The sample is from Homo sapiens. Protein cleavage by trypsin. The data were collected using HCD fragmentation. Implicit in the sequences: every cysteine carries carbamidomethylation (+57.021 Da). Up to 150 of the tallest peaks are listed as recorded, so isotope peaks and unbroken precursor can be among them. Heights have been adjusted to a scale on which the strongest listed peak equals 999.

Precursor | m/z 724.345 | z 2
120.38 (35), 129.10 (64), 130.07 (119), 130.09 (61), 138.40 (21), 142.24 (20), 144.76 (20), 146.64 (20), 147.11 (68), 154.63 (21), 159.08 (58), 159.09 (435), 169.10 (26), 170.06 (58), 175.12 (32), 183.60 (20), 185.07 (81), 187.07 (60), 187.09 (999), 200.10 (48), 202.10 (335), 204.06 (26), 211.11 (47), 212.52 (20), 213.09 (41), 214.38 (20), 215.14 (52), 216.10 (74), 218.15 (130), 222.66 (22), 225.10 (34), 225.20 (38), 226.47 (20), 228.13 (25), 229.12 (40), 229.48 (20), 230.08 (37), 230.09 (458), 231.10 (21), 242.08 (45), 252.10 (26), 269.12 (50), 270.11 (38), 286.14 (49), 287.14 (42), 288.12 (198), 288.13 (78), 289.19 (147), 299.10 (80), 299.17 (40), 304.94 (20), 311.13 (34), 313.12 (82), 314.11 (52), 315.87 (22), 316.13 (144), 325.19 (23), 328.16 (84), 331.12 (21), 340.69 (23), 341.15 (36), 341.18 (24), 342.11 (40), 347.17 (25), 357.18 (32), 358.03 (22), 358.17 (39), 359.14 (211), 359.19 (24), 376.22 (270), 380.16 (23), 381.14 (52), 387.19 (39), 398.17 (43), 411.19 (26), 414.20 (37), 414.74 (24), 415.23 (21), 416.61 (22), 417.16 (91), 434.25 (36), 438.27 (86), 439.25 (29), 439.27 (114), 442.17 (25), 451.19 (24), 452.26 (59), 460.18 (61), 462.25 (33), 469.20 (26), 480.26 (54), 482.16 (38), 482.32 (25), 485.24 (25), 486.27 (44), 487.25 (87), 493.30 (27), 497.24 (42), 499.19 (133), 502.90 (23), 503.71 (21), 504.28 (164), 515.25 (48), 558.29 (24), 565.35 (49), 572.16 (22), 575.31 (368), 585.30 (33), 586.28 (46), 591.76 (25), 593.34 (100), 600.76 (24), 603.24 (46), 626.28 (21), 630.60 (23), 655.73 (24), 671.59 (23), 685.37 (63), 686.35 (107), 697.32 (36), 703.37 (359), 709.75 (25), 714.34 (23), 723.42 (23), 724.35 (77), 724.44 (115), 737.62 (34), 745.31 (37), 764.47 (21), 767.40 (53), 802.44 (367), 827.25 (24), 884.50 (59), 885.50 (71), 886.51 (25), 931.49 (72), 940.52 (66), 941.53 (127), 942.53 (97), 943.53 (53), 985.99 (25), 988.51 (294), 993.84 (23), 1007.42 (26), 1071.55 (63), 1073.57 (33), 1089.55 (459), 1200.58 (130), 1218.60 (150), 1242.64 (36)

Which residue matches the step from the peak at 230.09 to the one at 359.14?
Taking the difference yields 129.05, in agreement with glutamate (E), residue mass 129.04.

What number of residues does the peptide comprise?
Residue count: 13.

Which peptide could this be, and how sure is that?
#1 (+43.01)-WETGEVQAQSAAK, probability 0.99

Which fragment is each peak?
1089.55: y_11+, 230.09: b_1+, 159.09: W immonium, 575.31: y_6+, 802.44: y_8+, 703.37: y_7+, 202.10: a_1+, 988.51: y_10+, 376.22: y_4+, 359.14: b_2+, 288.12: ETG internal, 504.28: y_5+, 1218.60: y_12+, 289.19: y_3+, 499.19: b_4-H2O+, 218.15: y_2+, 1200.58: y_12-H2O+, 686.35: y_7-NH3+, 417.16: ETGE internal, 487.25: y_5-NH3+, 328.16: QAQ internal, 931.49: y_9+, 147.11: y_1+, 129.10: y_1-H2O+, 1071.55: y_11-H2O+, 685.37: y_7-H2O+, 130.09: y_1-NH3+, 460.18: b_3+, 187.07: GE internal, 159.08: TG internal, 269.12: AQS-H2O internal, 286.14: GEV internal, 200.10: QA internal, 211.11: EV-H2O internal, 486.27: y_5-H2O+, 287.14: AQS internal, 213.09: ET-H2O internal, 299.17: VQA internal, 229.12: EV internal, 358.17: AQSA internal, 387.19: TGEV internal, 270.11: ETG-H2O internal, 414.20: GEVQ internal, 745.31: b_6+, 357.18: EVQ internal, 228.13: VQ internal, 442.17: b_3-H2O+, 558.29: y_6-NH3+, 359.19: y_4-NH3+, 231.10: ET internal

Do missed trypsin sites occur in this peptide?
It has none.

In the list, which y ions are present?
y1, y2, y3, y4, y5, y6, y7, y8, y9, y10, y11 and y12.

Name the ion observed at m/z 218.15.
Ion y_2+ is the peak at m/z 218.15: the last 2 residues (AK), charge 1+.